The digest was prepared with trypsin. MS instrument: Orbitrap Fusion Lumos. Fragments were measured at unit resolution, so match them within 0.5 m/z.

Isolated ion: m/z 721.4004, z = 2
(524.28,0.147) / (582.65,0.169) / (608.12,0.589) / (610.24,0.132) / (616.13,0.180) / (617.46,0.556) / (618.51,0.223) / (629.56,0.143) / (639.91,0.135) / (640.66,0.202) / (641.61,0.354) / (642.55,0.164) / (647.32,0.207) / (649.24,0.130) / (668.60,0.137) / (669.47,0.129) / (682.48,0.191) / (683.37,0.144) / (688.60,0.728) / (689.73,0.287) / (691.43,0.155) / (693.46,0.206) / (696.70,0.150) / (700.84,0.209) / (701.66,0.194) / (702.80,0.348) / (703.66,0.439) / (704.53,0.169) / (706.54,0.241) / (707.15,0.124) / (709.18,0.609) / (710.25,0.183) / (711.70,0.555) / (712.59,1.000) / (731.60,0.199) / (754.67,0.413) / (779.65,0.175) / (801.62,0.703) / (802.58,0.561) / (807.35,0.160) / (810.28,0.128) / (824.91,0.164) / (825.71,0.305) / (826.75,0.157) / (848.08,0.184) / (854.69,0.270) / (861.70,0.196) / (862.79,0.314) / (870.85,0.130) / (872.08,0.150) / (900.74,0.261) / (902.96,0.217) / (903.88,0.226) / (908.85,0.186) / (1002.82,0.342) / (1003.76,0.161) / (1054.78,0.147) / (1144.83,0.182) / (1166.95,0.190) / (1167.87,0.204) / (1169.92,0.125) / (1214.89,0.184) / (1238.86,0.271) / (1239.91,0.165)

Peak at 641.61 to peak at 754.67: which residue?
The spacing of 113.06 matches leucine or isoleucine (L/I), whose residue mass is 113.08.

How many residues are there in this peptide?
Peptide length = 14 residues.

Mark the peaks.
617.46 (y6); 618.51 (y6 M+1); 629.56 (y12^2); 641.61 (b6); 642.55 (b6 M+1); 688.60 (y7); 689.73 (y7 M+1); 712.59 (precursor-H2O^2); 754.67 (b7); 801.62 (y8); 825.71 (b8); 826.75 (b8 M+1); 900.74 (y9); 1054.78 (b10); 1144.83 (y11); 1167.87 (b11); 1238.86 (b12)

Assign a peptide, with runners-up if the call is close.
ALLDEVIANDLAGK [0.99]

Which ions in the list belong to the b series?
b6, b7, b8, b10, b11 and b12.

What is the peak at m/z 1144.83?
For m/z 1144.83, the assignment is y11: the last 11 residues (DEVIANDLAGK), charge 1+.

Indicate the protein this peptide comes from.
Nicalin (SELMODRAFT_102752, D8RVM0), residues 150 to 163 (other genes whose proteins hold it: 1).